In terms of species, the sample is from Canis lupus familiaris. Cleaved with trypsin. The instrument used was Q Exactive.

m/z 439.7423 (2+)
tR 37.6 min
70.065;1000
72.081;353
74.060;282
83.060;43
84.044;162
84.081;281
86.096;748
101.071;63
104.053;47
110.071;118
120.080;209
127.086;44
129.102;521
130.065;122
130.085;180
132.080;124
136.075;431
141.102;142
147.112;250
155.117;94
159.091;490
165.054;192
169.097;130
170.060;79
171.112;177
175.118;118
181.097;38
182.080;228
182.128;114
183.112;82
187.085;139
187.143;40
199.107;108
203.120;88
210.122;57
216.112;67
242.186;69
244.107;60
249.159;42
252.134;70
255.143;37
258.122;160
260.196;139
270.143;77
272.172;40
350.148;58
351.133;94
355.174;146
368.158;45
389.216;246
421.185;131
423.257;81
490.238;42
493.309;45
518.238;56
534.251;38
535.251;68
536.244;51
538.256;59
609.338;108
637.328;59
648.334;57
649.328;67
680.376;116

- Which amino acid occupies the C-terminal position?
  Lysine, K.

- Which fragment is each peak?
  y1 +K at 147.11, y2 +L at 260.20, y3 +Y at 423.26, y4 +W at 609.34, y5 +A at 680.38, y6^2 +P at 389.22, b2 +TP at 199.11, b3 +A at 270.14, y1-H2O at 129.10, y1-NH3 at 130.09, y2-H2O at 242.19, b2-H2O at 181.10, b3-H2O at 252.13, a1 at 74.06, a2 at 171.11, internal-PA-CO at 141.10, internal-PA at 169.10, internal-AW at 258.12, internal-WY at 350.15, internal-PAW at 355.17, internal-AWY at 421.19, internal-PAWY at 518.24, P immonium at 70.07, K-NH3 immonium at 84.08, L/I immonium at 86.10, Y immonium at 136.08, W immonium at 159.09

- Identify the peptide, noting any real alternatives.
    TPAWYLK, probability 99%

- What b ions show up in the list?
  b2 and b3.

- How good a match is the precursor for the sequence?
  By calculation the m/z is 439.7422, which means an error of +0.3 ppm.

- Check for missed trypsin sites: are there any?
  No, none.

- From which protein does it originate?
  mitogen-activated protein kinase kinase kinase (MAP3K5, A0A8C0M897), residues 498 to 504.